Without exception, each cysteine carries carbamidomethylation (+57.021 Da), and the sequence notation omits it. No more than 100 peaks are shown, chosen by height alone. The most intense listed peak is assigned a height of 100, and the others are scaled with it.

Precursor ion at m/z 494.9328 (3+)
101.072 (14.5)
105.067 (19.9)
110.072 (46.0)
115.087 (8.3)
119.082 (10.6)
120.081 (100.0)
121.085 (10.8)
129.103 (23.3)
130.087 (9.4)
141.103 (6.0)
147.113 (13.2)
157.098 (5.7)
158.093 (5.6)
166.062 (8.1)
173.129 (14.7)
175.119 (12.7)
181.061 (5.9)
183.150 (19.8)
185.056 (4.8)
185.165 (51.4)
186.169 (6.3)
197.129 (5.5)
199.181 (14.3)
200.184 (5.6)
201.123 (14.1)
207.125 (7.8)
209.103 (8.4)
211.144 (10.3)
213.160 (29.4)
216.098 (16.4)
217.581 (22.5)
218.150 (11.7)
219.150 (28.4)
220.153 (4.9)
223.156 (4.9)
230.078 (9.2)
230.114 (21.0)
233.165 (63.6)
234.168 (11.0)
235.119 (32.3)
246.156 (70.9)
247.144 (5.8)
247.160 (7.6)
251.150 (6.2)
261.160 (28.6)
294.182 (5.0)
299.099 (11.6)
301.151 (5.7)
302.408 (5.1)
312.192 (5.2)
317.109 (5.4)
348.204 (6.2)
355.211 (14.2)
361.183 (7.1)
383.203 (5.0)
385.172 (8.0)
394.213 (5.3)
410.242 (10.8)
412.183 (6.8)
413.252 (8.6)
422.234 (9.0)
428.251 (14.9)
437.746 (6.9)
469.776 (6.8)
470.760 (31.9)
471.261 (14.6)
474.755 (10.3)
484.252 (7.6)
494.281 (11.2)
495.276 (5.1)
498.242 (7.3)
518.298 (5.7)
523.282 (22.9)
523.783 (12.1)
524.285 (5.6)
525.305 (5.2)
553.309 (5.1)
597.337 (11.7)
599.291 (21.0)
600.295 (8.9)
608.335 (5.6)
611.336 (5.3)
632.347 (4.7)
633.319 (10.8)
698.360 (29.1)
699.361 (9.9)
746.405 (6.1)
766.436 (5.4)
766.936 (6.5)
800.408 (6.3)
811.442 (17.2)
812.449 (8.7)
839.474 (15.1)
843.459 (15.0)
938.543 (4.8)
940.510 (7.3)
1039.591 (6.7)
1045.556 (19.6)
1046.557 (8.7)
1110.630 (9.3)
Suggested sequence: DNSILPPLDK(gg)EK
How sure: probable, 90%
Close rivals: n/a
Formula: C64H107N17O23
Theoretical neutral mass: 1481.7726 Da
Backbone bonds with an ion: 8 of 11
From protein: Tight junction protein 1 (TJP1, Q07157)
Organism: Homo sapiens
Precursor neutral mass: 1481.777 Da
Order not shown by the fragments: D1-N2, K10-E11
Assigned peaks: 129.10: y1-H2O, 130.09: y1-NH3, 147.11: y1, 230.08: b2, 299.10: b3-H2O, 317.11: b3, 412.18: b4-H2O, 422.23: y6²⁺, 470.76: y7²⁺, 471.26: y7²⁺ 13C, 518.30: y3, 633.32: y4, 746.41: y5, 843.46: y6, 940.51: y7

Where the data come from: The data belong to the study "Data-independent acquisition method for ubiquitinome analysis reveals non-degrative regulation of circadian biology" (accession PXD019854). Taxon: Homo sapiens. Recorded for this sample: strain: U2OS; material: cells; treatment: MG132 (proteasome inhibitor); dose: 10 µM; time: 4 h; medium: DMEM with 10% fetal bovine serum; extract: diGly (K-ε-GG) antibody enrichment; fraction: pool P2. The digest was prepared with trypsin. The peptide ions were fragmented by HCD; the mass spectrometer was Q Exactive.